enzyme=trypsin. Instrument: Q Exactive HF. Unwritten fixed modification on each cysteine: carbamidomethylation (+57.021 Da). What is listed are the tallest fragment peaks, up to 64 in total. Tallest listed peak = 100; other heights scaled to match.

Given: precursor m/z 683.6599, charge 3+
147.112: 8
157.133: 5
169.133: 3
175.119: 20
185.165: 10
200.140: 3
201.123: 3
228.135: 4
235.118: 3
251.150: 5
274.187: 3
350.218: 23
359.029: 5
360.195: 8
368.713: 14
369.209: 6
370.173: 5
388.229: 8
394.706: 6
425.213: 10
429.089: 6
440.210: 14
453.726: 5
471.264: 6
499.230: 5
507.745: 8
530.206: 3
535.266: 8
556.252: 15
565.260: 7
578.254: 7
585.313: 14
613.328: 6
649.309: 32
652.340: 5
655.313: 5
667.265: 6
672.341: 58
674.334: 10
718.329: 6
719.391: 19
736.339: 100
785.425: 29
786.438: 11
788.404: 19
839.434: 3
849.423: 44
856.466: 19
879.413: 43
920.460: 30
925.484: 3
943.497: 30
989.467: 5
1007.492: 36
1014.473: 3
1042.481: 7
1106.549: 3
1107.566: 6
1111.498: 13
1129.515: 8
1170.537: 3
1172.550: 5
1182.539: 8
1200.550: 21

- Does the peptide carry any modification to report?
  Yes. On the peptide: oxidation on M15.

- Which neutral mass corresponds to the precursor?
  Applying (m/z − 1.00728) × 3 yields 2047.958 Da.

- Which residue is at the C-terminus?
  Arginine, i.e. R.

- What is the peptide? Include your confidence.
  LVHPTGNCYSALSNM(+15.99)NVR (0.99)

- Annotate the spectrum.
  y6 736.339
y6-CH4SO 672.341
y7 849.423
b8 879.413
y9 1007.492
y5 649.309
y8 920.460
y9-CH4SO 943.497
y7-CH4SO 785.425
b3 350.218
b11 1200.550
y1 175.119
y8-CH4SO 856.466
b7 719.391
b10-H2O²⁺ 556.252
y5-CH4SO 585.313
b8²⁺ 440.210
b10-H2O 1111.498
a2 185.165
y7²⁺ 425.213
y4 535.266
b7²⁺ 360.195
y3 388.229
b11-H2O 1182.539
b10 1129.515
b10²⁺ 565.260
b9 1042.481
y4-CH4SO 471.264
y6-H2O 718.329
internal-PTGN 370.173
a11 1172.550
internal-LS 201.123
internal-PTGNC 530.206
y2 274.187
internal-HP 235.118

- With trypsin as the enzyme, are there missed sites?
  No missed cleavages.

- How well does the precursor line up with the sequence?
  Compared with the calculated m/z (683.6595), the error amounts to +0.5 ppm.